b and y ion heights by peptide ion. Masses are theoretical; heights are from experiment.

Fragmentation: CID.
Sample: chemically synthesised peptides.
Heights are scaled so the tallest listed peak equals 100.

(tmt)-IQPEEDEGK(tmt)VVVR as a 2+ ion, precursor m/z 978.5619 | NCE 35
343.254 25 b1
373.256 3 y3
443.805 1 y6²⁺
471.313 50 b2
472.324 11 y4
508.327 5 y7²⁺
565.840 1 y8²⁺
630.361 2 y9²⁺
694.883 1 y10²⁺
697.408 13 b4
742.904 6 b9²⁺
743.409 26 y11²⁺
792.438 12 b10²⁺
807.438 8 y12²⁺
826.451 16 b5
829.582 3 y5
841.972 13 b11²⁺
886.604 49 y6
891.506 35 b12²⁺
941.478 99 b6
1015.646 100 y7
1070.520 25 b7
1127.542 1 b8
1130.673 20 y8
1259.716 15 y9
1388.758 4 y10
1484.800 6 b9
1485.811 87 y11
1583.868 3 b10
1613.870 10 y12
1682.937 3 b11
1782.005 12 b12

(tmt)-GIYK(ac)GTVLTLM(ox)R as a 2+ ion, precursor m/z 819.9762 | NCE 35
287.192 23 b1
322.154 3 y2
374.723 3 y6²⁺
400.276 53 b2
435.238 9 y3
453.758 5 y8²⁺
495.795 6 b7²⁺
536.286 36 y4
552.337 9 b8²⁺
563.339 39 b3
602.861 14 b9²⁺
620.342 2 y10²⁺
649.370 23 y5
659.403 3 b10²⁺
676.884 4 y11²⁺
732.920 11 b11²⁺
733.445 85 b4
748.439 10 y6
790.466 100 b5
849.486 11 y7
891.514 30 b6
906.508 47 y8
990.582 47 b7
1076.613 31 y9
1103.666 44 b8
1204.714 33 b9
1239.677 45 y10
1317.798 13 b10
1352.761 5 y11
1464.833 21 b11

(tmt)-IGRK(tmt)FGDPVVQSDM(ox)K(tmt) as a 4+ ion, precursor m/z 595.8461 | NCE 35
262.159 1 y2²⁺
319.673 1 y3²⁺
363.189 2 y4²⁺
376.276 6 y1
411.589 100 b7³⁺
427.218 2 y5²⁺
476.752 6 y6²⁺
509.985 17 b10³⁺
523.311 6 y2
552.671 46 b11³⁺
574.813 3 y8²⁺
581.682 17 b12³⁺
616.879 18 b7²⁺
620.024 18 b13³⁺
638.338 5 y3
660.837 3 y10²⁺
669.036 9 b14³⁺
714.940 9 b9²⁺
725.370 10 y4
764.474 17 b10²⁺
828.503 13 b11²⁺
853.429 3 y5
872.020 1 b12²⁺
929.533 2 b13²⁺
1148.618 7 y8

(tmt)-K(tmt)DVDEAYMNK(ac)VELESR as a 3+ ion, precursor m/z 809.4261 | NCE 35
262.151 17 y2
294.218 2 b1²⁺
317.164 1 y5²⁺
351.731 46 b2²⁺
391.194 7 y3
401.265 9 b3²⁺
458.779 94 b4²⁺
504.278 27 y4
523.300 37 b5²⁺
558.819 93 b6²⁺
574.292 2 y9²⁺
587.428 2 b1
633.320 33 y5
640.350 100 b7²⁺
655.824 2 y10²⁺
691.343 2 y11²⁺
702.455 7 b2
705.871 45 b8²⁺
732.389 51 y6
755.864 3 y12²⁺
762.892 19 b9²⁺
801.523 2 b3
847.945 90 b10²⁺
897.479 41 b11²⁺
902.494 22 y7
916.550 23 b4
962.000 61 b12²⁺
1016.537 40 y8
1018.542 31 b13²⁺
1045.593 8 b5
1083.064 36 b14²⁺
1116.630 14 b6
1126.580 17 b15²⁺
1147.578 30 y9
1279.693 9 b7
1310.641 13 y10
1381.678 8 y11
1410.734 4 b8
1510.721 15 y12
1524.777 2 b9
1625.748 3 y13
1724.816 5 y14

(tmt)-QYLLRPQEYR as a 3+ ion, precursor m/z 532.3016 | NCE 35
175.119 2 y1
338.182 44 y2
346.672 2 y5²⁺
358.229 2 b1
452.284 8 b5²⁺
521.292 5 b2
564.840 5 b7²⁺
619.338 3 y9²⁺
629.361 100 b8²⁺
634.376 6 b3
692.336 11 y5
710.893 8 b9²⁺
747.460 2 b4

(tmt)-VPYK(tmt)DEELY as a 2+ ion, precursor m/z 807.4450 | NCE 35
329.239 45 b1
473.810 6 b4²⁺
531.323 56 b5²⁺
553.250 4 y4
589.355 2 b3
595.845 14 b6²⁺
643.329 15 y8²⁺
660.366 86 b7²⁺
716.908 74 b8²⁺
1025.535 3 y6
1061.640 3 b5
1188.599 2 y7
1285.651 100 y8

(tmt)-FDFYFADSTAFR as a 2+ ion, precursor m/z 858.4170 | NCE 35
377.239 9 b1
393.224 2 y3
492.266 62 b2
494.272 4 y4
581.304 100 y5
612.788 3 y10²⁺
639.334 19 b3
696.331 8 y6
767.368 9 y7
802.397 32 b4
914.437 16 y8
949.466 18 b5
1020.503 12 b6
1077.500 15 y9
1135.530 82 b7
1222.562 3 b8
1224.568 47 y10
1323.609 4 b9
1339.595 12 y11
1394.647 4 b10
1541.715 5 b11

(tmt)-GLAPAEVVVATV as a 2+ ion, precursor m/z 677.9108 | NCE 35
389.239 17 y4
568.366 17 b4
768.445 17 b6
867.514 50 b7
966.582 100 b8
1065.651 83 b9
1136.688 33 b10

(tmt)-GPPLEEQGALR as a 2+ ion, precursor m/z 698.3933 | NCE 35
287.192 49 b1
288.203 6 y2
359.240 3 y3
384.244 8 b2
416.262 7 y4
481.297 3 b3
506.775 12 y9²⁺
544.320 79 y5
555.301 92 y10²⁺
594.381 50 b4
673.363 69 y6
723.424 87 b5
802.405 22 y7
852.466 86 b6
915.489 10 y8
980.525 24 b7
1012.542 30 y9
1037.547 13 b8
1108.584 40 b9
1109.595 100 y10
1221.668 35 b10

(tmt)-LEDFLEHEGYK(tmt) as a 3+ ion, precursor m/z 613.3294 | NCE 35
343.254 5 b1
376.276 18 y1
431.735 30 y5²⁺
472.297 24 b2
496.256 6 y6²⁺
539.339 22 y2
552.798 18 y7²⁺
557.293 51 b7²⁺
587.324 38 b3
596.361 100 y3
621.814 29 b8²⁺
626.332 25 y8²⁺
650.325 29 b9²⁺
683.846 4 y9²⁺
725.403 56 y4
731.856 4 b10²⁺
734.392 16 b4
748.367 3 y10²⁺
847.476 21 b5
862.462 8 y5
976.519 63 b6
991.505 2 y6
1113.578 1 b7

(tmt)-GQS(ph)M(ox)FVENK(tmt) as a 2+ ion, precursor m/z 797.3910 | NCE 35
287.192 15 b1
359.718 3 y4²⁺
376.276 37 y1
415.250 30 b2
433.253 8 y5²⁺
490.319 100 y2
506.770 1 y6²⁺
582.249 6 b3
619.361 95 y3
654.299 1 y8²⁺
718.430 91 y4
729.284 6 b4
865.498 52 y5
876.352 21 b5
975.421 41 b6
1012.534 82 y6
1104.463 44 b7
1179.532 9 y7
1218.506 18 b8